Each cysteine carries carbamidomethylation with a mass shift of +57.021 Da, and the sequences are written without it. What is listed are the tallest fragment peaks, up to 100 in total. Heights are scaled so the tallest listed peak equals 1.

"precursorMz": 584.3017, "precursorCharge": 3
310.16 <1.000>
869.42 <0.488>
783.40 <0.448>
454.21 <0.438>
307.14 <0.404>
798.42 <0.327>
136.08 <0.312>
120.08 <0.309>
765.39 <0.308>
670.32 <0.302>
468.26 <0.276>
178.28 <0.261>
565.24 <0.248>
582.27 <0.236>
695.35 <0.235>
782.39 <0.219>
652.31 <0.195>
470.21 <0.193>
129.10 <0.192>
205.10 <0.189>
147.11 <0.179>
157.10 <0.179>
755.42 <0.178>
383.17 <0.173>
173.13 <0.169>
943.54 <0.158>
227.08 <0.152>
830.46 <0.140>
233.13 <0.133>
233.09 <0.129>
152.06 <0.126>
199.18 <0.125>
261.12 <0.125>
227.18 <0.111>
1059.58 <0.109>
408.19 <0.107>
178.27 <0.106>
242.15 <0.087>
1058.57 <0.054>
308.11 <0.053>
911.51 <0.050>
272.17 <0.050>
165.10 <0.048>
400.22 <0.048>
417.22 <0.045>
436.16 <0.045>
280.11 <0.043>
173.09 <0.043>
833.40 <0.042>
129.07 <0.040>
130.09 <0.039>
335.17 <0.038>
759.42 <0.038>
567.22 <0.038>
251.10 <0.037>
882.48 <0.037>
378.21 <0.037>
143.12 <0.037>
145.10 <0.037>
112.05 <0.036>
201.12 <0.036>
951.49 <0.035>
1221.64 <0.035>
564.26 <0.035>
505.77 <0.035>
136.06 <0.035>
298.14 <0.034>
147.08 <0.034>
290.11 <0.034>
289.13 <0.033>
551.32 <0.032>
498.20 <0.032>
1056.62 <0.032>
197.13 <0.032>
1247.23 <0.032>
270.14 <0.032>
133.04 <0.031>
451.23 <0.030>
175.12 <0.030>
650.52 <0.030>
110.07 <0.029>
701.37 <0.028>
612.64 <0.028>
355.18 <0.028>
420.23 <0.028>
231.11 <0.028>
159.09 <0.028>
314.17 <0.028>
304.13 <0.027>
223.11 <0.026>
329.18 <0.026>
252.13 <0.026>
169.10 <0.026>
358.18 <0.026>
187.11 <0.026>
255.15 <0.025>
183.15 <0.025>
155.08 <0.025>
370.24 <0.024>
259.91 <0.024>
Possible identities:
  LK[+226.0776]DSLVSSLQFCK (prob. 90%)
Calculated mass: 1749.8794 Da | Explained intensity: 45% | Bond coverage: 10 of 12 | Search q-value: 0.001 | Protein's organism: Mus musculus | Neutral mass: 1749.883 Da
Marked peaks:
147.11,y1
307.14,y2
454.21,y3
582.27,y4
695.35,y5
782.39,y6
869.42,y7
468.26,b2
670.32,b4
783.40,b5
882.48,b6
129.10,y1-H2O
130.09,y1-NH3
289.13,y2-H2O
290.11,y2-NH3
564.26,y4-H2O
565.24,y4-NH3
451.23,b2-NH3
652.31,b4-H2O
765.39,b5-H2O
951.49,b7-H2O
755.42,a5
329.18,int. SLQ
436.16,int. QFC
120.08,imm. F
133.04,imm. C(cam)

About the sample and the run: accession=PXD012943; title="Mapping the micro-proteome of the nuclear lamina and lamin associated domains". Sample species: Mus musculus. The proteins underwent trypsin digestion. Instrument used: LTQ Orbitrap. Fragmentation used: HCD.